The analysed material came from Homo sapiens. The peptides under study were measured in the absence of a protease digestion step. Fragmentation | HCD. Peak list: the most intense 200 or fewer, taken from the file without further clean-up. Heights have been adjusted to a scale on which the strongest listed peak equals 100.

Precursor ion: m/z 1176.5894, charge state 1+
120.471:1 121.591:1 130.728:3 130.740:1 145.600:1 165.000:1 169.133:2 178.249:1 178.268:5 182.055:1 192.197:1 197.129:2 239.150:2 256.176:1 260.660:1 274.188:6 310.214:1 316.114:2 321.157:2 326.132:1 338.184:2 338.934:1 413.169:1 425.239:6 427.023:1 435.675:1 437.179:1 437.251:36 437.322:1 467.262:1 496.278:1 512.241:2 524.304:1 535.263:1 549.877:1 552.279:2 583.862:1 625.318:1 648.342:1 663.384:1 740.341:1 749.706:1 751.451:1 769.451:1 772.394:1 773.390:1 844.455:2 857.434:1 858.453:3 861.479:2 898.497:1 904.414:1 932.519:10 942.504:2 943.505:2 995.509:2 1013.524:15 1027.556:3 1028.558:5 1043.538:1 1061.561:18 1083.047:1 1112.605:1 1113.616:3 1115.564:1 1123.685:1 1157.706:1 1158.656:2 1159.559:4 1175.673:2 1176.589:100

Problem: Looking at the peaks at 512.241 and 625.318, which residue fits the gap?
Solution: A residue mass of 113.084, that of leucine or isoleucine (L/I), matches the observed gap of 113.077.

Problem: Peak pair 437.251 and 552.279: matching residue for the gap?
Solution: Here the gap is 115.028, a match for aspartate (D) with its residue mass of 115.027.

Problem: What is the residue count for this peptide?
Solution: The peptide has 10 residues.

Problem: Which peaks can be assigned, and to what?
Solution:
338.184: y2
437.251: y3
552.279: y4
861.479: y7
932.519: y8
1061.561: y9
316.114: b3
413.169: b4
512.241: b5
625.318: b6
740.341: b7
995.509: b9
648.342: y5-NH3
844.455: y7-NH3
1043.538: y9-H2O
1159.559: p-NH3
1176.589: p
169.133: int. PV-CO
197.129: int. PV
256.176: int. VR
310.214: int. PVL
425.239: int. PVLD
524.304: int. PVLDV

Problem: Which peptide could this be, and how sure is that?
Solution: DEAPVLDVRY (very high)

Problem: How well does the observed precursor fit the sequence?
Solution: The computed m/z is 1176.5895; the error is therefore -0.1 ppm.

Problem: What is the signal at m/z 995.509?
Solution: The signal at m/z 995.509 is annotated b9: the first 9 residues (DEAPVLDVR), charge 1+.

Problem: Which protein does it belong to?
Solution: REST corepressor 1 (RCOR1, Q9UKL0), residues 472 to 481.